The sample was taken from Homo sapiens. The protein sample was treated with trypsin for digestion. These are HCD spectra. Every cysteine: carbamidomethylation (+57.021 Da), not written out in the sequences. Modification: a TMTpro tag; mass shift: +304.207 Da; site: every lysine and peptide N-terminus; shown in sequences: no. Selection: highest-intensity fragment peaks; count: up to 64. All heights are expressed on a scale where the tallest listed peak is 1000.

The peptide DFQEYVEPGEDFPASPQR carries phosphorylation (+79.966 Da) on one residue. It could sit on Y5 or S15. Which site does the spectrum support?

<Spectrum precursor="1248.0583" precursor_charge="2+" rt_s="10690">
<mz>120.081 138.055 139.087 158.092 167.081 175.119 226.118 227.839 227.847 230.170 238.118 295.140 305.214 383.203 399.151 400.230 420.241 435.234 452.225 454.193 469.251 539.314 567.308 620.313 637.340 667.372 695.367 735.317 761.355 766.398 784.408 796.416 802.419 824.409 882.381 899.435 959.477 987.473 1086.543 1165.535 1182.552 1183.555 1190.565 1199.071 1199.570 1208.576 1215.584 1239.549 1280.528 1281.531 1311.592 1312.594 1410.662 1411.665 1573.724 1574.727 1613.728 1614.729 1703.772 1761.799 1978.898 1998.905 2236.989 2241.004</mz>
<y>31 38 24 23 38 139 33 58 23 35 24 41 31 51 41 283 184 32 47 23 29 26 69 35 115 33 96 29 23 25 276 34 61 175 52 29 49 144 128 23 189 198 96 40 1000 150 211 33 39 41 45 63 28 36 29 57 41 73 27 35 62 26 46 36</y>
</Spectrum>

It is S15, and not Y5, that fits b5 at 987.473, b6 at 1086.543 and b7 at 1215.584. Site: S15. Peptide: DFQEYVEPGEDFPAS(+79.97)PQR.

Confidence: 99%
Ion assignments:
120.08,F immonium
158.09,y1-NH3
175.12,y1
226.12,internal-PQ
305.21,intact tag
383.20,y3-NH3
399.15,internal-PGED
400.23,y3
420.24,b1
469.25,y4-H3PO4
539.31,a2
567.31,b2
637.34,y6-H3PO4
667.37,a3
695.37,b3
735.32,y6
784.41,y7-H3PO4
796.42,a4
824.41,b4
882.38,y7
899.44,y8-H3PO4
959.48,a5
987.47,b5
1086.54,b6
1182.55,y11-H3PO4
1183.56,y11-H3PO4 isotope
1199.07,prec-H3PO4++
1215.58,b7
1239.55,prec-NH3++
1280.53,y11
1281.53,y11 isotope
1311.59,y12-H3PO4
1312.59,y12-H3PO4 isotope
1410.66,y13-H3PO4
1411.67,y13-H3PO4 isotope
1573.72,y14-H3PO4
1613.73,b11
1614.73,b11 isotope